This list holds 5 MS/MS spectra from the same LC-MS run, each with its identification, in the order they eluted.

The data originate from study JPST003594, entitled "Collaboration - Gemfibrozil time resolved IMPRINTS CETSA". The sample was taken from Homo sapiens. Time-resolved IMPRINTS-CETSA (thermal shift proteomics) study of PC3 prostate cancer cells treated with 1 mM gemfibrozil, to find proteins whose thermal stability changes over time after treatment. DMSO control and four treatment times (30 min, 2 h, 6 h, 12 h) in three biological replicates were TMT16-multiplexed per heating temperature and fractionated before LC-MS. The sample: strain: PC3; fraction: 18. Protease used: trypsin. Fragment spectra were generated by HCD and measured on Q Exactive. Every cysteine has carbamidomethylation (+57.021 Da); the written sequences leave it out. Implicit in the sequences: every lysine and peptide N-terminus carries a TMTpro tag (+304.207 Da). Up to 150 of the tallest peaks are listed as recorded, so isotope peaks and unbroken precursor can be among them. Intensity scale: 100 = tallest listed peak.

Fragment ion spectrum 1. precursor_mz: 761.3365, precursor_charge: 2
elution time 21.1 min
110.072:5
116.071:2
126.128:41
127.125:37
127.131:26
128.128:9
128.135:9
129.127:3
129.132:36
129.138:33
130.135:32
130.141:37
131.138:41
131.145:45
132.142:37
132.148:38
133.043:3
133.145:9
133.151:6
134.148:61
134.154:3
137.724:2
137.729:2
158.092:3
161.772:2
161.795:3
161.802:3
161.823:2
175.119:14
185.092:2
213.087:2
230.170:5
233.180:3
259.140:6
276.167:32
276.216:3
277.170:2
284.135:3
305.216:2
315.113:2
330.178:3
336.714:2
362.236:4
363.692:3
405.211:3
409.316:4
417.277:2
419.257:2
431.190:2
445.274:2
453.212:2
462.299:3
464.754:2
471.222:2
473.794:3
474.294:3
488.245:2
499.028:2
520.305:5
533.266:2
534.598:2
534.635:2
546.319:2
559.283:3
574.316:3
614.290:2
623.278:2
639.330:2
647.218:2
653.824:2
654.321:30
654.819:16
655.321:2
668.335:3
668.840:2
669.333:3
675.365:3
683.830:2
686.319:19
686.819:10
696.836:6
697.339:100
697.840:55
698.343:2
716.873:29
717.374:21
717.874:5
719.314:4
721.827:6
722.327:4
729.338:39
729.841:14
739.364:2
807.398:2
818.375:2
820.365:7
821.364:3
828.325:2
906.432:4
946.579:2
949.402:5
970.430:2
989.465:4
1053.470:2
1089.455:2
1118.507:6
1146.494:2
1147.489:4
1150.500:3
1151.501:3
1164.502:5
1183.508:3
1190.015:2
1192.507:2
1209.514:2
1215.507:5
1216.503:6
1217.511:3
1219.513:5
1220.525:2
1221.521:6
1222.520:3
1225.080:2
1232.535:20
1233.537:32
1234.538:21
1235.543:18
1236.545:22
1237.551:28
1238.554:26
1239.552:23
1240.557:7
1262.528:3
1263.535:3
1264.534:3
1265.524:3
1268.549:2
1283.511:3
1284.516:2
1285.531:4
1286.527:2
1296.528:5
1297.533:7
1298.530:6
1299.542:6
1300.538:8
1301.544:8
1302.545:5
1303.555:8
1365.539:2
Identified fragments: 175.119 y_1 +R, 276.167 y_2 +T, 405.211 y_3 +E, 623.278 y_5 +AM(ox), 362.236 b_1 +G, 739.364 b_4 +M(ox)ET, 970.430 b_6 +CA, 158.092 y_1-17, 259.140 y_2-17, 488.245 y_4-64, 559.283 y_5-64, 719.314 y_6-64, 820.365 y_7-64, 949.402 y_8-64, 445.274 b_2-64, 574.316 b_3-64, 675.365 b_4-64, 906.432 b_6-64, 1053.470 b_7-64, 729.338 precursor-64(2+), 133.043 C(cam) immonium, 305.216 whole tag, 126.128 reporter ion, 127.125 reporter ion, 127.131 reporter ion, 128.128 reporter ion, 128.135 reporter ion, 129.127 reporter ion, 129.132 reporter ion, 129.138 reporter ion, 130.135 reporter ion, 130.141 reporter ion, 131.138 reporter ion, 131.145 reporter ion, 132.142 reporter ion, 132.148 reporter ion, 133.145 reporter ion, 133.151 reporter ion, 134.148 reporter ion, 134.154 reporter ion, 277.170 y_2+i, 729.841 precursor-64(2+)+i, 821.364 y_7-64+i
Candidates:
1) GM(ox)ETCAM(ox)ETR | good
Formula: C52[13C]7H101N15[15N]2O23S3; Mass error: -0.6 ppm; Order not fixed by the main ion series: M2-T4

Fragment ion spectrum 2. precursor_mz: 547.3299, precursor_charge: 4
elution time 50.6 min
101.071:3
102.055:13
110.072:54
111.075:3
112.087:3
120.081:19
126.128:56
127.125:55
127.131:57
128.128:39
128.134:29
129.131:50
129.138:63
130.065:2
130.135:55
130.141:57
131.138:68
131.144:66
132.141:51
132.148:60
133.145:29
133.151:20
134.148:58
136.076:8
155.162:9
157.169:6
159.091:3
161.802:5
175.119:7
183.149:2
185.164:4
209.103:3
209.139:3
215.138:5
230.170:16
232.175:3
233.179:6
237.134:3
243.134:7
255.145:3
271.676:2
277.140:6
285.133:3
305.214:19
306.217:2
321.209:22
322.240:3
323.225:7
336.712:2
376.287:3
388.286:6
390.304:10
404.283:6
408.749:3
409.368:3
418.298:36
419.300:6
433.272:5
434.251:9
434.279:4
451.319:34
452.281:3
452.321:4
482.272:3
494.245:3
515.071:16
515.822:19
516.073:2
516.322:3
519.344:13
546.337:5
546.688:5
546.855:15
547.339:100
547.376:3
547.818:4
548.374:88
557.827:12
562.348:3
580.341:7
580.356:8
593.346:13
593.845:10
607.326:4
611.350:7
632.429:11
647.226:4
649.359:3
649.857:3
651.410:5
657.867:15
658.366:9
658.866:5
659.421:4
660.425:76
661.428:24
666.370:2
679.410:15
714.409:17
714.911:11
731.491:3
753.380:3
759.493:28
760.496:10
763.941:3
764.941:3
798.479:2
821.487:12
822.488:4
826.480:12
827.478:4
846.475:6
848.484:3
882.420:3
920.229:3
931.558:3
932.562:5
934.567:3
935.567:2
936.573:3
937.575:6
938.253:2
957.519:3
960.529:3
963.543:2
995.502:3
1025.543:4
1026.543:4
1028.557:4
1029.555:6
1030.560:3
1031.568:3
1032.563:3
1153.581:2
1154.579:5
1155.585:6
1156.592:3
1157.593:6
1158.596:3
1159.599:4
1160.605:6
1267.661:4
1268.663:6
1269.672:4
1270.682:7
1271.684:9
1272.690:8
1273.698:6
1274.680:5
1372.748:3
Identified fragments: 451.319 y_1 +K, 611.350 y_2 +C, 821.487 y_4 +PI, 557.827 y_6(2+) +HR, 593.346 y_7(2+) +A, 657.867 y_8(2+) +E, 714.409 y_9(2+) +L, 763.941 y_10(2+) +V, 418.298 b_1 +L, 660.425 b_3 +EL, 759.493 b_4 +V, 649.359 y_8-17(2+), 390.304 a_1, 519.344 a_2, 632.429 a_3, 209.103 internal AH, 215.138 internal EL-28, 243.134 internal EL, 494.245 internal EAHR, 102.055 E immonium, 110.072 H immonium, 112.087 R-17 immonium, 305.214 whole tag, 126.128 reporter ion, 127.125 reporter ion, 127.131 reporter ion, 128.128 reporter ion, 128.134 reporter ion, 129.131 reporter ion, 129.138 reporter ion, 130.135 reporter ion, 130.141 reporter ion, 131.138 reporter ion, 131.144 reporter ion, 132.141 reporter ion, 132.148 reporter ion, 133.145 reporter ion, 133.151 reporter ion, 134.148 reporter ion, 111.075 H immonium+i, 306.217 whole tag+i, 419.300 b_1+i, 452.321 y_1+i, 593.845 y_7(2+)+i, 649.857 y_8-17(2+)+i, 658.366 y_8(2+)+i, 658.866 y_8(2+)+2i, 661.428 b_3+i, 714.911 y_9(2+)+i, 760.496 b_4+i, 822.488 y_4+i
Candidates:
1) LELVLEAHRPICK | firm
Formula: C86[13C]14H170N22[15N]4O25S; Mass error: +0.1 ppm; Order not fixed by the main ion series: E2-L3, H8-R9, P10-I11

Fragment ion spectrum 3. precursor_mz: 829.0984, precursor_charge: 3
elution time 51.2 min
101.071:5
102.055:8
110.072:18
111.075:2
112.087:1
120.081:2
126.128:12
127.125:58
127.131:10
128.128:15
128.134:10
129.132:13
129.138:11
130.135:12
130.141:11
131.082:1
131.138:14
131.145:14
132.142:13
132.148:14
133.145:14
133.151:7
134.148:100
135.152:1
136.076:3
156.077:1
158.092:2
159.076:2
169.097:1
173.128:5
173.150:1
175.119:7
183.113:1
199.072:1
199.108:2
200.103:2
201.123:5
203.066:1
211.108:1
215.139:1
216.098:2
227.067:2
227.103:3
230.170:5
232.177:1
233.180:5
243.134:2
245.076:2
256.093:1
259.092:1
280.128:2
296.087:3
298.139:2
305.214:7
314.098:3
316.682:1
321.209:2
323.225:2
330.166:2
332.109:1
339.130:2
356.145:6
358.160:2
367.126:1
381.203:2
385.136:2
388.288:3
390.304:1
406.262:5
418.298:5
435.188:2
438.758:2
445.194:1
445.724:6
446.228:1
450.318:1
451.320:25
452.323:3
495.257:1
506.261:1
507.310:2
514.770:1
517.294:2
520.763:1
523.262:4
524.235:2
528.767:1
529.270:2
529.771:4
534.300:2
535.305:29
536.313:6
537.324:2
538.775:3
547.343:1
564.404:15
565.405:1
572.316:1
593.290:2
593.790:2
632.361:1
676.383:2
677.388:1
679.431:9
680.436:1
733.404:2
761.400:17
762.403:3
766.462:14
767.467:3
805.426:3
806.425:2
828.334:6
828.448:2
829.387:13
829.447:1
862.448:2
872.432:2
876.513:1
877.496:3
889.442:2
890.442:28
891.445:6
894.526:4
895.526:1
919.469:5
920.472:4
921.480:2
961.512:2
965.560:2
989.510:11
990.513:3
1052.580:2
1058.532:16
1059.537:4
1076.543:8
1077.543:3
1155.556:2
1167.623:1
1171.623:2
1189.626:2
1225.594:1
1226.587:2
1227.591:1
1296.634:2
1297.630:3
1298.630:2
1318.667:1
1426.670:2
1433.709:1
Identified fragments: 451.320 y_1 +K, 564.404 y_2 +L, 679.431 y_3 +D, 766.462 y_4 +S, 894.526 y_5 +Q, 965.560 y_6 +A, 1167.623 y_8 +DS, 406.262 b_1 +T, 535.305 b_2 +E, 632.361 b_3 +P, 761.400 b_4 +E, 890.442 b_5 +E, 989.510 b_6 +V, 1076.543 b_7 +S, 1189.626 b_8 +I, 1318.667 b_9 +E, 876.513 y_5-18, 877.496 y_5-17, 438.758 y_5-18(2+), 517.294 b_2-18, 872.432 b_5-18, 1058.532 b_7-18, 1171.623 b_8-18, 507.310 a_2, 733.404 a_4, 862.448 a_5, 961.512 a_6, 131.082 internal SA-28, 159.076 internal SA, 173.128 internal SI-28, 183.113 internal SI-18, 199.108 internal EP-28, 200.103 internal AQ, 201.123 internal SI, 203.066 internal DS, 215.139 internal IE-28, 216.098 internal QS, 227.067 internal ED-18, 227.103 internal EP, 243.134 internal IE, 245.076 internal ED, 259.092 internal EE, 314.098 internal EDS-18, 330.166 internal SIE, 332.109 internal EDS, 356.145 internal EPE, 358.160 internal EEV, 445.194 internal EEVS, 101.071 Q immonium, 102.055 E immonium, 305.214 whole tag, 126.128 reporter ion, 127.125 reporter ion, 127.131 reporter ion, 128.128 reporter ion, 128.134 reporter ion, 129.132 reporter ion, 129.138 reporter ion, 130.135 reporter ion, 130.141 reporter ion, 131.138 reporter ion, 131.145 reporter ion, 132.142 reporter ion, 132.148 reporter ion, 133.145 reporter ion, 133.151 reporter ion, 134.148 reporter ion, 135.152 reporter ion, 452.323 y_1+i, 565.405 y_2+i, 680.436 y_3+i, 762.403 b_4+i, 767.467 y_4+i, 891.445 b_5+i, 895.526 y_5+i, 990.513 b_6+i, 1059.537 b_7-18+i, 1077.543 b_7+i
Candidates:
1) TEPEEVSIEDSAQSDLK | firm
Formula: C93[13C]14H175N21[15N]4O41; Mass error: +0.2 ppm; Order not fixed by the main ion series: D10-S11

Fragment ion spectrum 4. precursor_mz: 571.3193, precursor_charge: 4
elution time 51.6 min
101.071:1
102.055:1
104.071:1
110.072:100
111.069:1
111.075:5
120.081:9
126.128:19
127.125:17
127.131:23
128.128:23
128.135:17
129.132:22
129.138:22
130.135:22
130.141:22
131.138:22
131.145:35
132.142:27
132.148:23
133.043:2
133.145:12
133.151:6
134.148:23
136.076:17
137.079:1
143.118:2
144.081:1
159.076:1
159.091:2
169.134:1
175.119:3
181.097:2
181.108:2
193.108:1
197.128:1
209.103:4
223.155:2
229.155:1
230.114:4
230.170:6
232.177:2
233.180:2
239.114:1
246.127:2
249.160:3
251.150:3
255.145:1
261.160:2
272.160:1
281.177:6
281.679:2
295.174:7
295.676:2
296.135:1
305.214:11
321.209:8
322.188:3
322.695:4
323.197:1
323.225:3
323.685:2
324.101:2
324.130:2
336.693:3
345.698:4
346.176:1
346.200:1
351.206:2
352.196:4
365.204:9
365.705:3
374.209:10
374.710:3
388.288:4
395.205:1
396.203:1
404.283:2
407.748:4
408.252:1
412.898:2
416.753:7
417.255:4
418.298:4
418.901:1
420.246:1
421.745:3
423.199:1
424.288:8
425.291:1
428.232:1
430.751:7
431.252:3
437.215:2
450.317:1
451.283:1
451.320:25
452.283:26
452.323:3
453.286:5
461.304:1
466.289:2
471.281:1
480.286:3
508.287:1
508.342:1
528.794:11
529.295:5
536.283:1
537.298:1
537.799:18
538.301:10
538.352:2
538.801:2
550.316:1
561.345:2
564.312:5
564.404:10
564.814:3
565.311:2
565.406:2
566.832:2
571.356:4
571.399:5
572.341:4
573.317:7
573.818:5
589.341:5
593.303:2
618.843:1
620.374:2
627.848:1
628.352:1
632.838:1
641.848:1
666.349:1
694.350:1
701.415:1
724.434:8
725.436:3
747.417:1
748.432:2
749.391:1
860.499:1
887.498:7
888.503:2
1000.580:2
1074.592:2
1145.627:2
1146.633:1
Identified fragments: 451.320 y_1 +K, 564.404 y_2 +L, 724.434 y_3 +C, 887.498 y_4 +Y, 1000.580 y_5 +L, 452.283 b_1 +F, 589.341 b_2 +H, 295.174 b_2(2+), 345.698 b_3(2+) +T, 747.417 b_4 +G, 374.209 b_4(2+), 860.499 b_5 +L, 430.751 b_5(2+), 480.286 b_6(2+) +V, 1074.592 b_7 +D, 537.799 b_7(2+), 1145.627 b_8 +A, 573.317 b_8(2+), 641.848 b_9(2+) +H, 428.232 b_9(3+), 336.693 b_3-18(2+), 365.204 b_4-18(2+), 421.745 b_5-18(2+), 471.281 b_6-18(2+), 528.794 b_7-18(2+), 564.312 b_8-18(2+), 632.838 b_9-18(2+), 424.288 a_1, 561.345 a_2, 159.076 internal TG, 181.108 internal AH-28, 209.103 internal AH, 223.155 internal HL-28, 239.114 internal HT, 251.150 internal HL, 272.160 internal TGL, 296.135 internal HTG, 322.188 internal AHL, 324.101 internal YC, 324.130 internal DAH, 423.199 internal VDAH, 437.215 internal DAHL, 110.072 H immonium, 120.081 F immonium, 133.043 C(cam) immonium, 136.076 Y immonium, 305.214 whole tag, 126.128 reporter ion, 127.125 reporter ion, 127.131 reporter ion, 128.128 reporter ion, 128.135 reporter ion, 129.132 reporter ion, 129.138 reporter ion, 130.135 reporter ion, 130.141 reporter ion, 131.138 reporter ion, 131.145 reporter ion, 132.142 reporter ion, 132.148 reporter ion, 133.145 reporter ion, 133.151 reporter ion, 134.148 reporter ion, 111.075 H immonium+i, 137.079 Y immonium+i, 295.676 b_2(2+)+i, 346.200 b_3(2+)+i, 365.705 b_4-18(2+)+i, 374.710 b_4(2+)+i, 425.291 a_1+i, 431.252 b_5(2+)+i, 452.323 y_1+i, 453.286 b_1+i, 529.295 b_7-18(2+)+i, 538.301 b_7(2+)+i, 538.801 b_7(2+)+2i, 564.814 b_8-18(2+)+i, 565.311 b_8-18(2+)+2i, 565.406 y_2+i, 573.818 b_8(2+)+i, 725.436 y_3+i, 888.503 y_4+i, 1146.633 b_8+i
Candidates:
1) FHTGLVDAHLYCLK | firm
Formula: C93[13C]14H166N22[15N]4O26S; Mass error: -2.5 ppm; Order not fixed by the main ion series: none

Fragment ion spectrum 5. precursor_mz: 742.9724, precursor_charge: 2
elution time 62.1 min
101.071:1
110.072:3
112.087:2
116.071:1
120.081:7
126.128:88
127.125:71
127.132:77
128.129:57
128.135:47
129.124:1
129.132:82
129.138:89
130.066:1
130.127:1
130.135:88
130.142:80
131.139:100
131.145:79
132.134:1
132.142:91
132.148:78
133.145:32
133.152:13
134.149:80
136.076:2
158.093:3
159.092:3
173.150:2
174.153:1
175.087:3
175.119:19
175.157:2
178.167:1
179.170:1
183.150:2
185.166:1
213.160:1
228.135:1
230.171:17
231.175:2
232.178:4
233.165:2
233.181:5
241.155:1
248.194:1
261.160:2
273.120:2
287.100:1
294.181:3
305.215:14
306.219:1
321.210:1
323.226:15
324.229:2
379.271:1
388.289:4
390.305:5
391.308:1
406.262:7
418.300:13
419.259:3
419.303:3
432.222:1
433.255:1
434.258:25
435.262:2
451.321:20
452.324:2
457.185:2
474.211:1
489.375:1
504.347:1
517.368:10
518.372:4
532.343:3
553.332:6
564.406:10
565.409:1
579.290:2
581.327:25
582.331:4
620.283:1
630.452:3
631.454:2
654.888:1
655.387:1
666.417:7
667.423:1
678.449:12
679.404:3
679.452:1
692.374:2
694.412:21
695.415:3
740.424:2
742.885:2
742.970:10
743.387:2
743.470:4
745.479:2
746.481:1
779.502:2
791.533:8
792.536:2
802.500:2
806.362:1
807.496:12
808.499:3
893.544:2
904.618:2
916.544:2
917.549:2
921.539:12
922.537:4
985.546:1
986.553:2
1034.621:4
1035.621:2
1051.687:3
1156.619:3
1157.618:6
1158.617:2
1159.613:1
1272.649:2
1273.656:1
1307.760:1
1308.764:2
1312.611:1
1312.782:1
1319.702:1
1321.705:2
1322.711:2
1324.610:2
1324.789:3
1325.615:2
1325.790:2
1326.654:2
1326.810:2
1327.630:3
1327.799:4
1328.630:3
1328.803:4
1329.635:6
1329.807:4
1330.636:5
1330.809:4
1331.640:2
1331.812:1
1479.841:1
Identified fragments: 451.321 y_1 +K, 564.406 y_2 +L, 678.449 y_3 +N, 791.533 y_4 +L, 904.618 y_5 +I, 1051.687 y_6 +F, 434.258 b_1 +E, 581.327 b_2 +F, 694.412 b_3 +I, 807.496 b_4 +L, 921.539 b_5 +N, 1034.621 b_6 +L, 406.262 a_1, 553.332 a_2, 666.417 a_3, 779.502 a_4, 893.544 a_5, 742.970 precursor(2+), 228.135 internal LN, 233.165 internal FI-28, 261.160 internal FI, 120.081 F immonium, 305.215 whole tag, 126.128 reporter ion, 127.125 reporter ion, 127.132 reporter ion, 128.129 reporter ion, 128.135 reporter ion, 129.124 reporter ion, 129.132 reporter ion, 129.138 reporter ion, 130.127 reporter ion, 130.135 reporter ion, 130.142 reporter ion, 131.139 reporter ion, 131.145 reporter ion, 132.134 reporter ion, 132.142 reporter ion, 132.148 reporter ion, 133.145 reporter ion, 133.152 reporter ion, 134.149 reporter ion, 306.219 whole tag+i, 435.262 b_1+i, 452.324 y_1+i, 565.409 y_2+i, 582.331 b_2+i, 667.423 a_3+i, 679.452 y_3+i, 695.415 b_3+i, 743.470 precursor(2+)+i, 792.536 y_4+i, 808.499 b_4+i, 922.537 b_5+i, 1035.621 b_6+i
Candidates:
1) EFILNLK | firm
Formula: C58[13C]14H119N11[15N]4O17; Mass error: +2.9 ppm; Order not fixed by the main ion series: none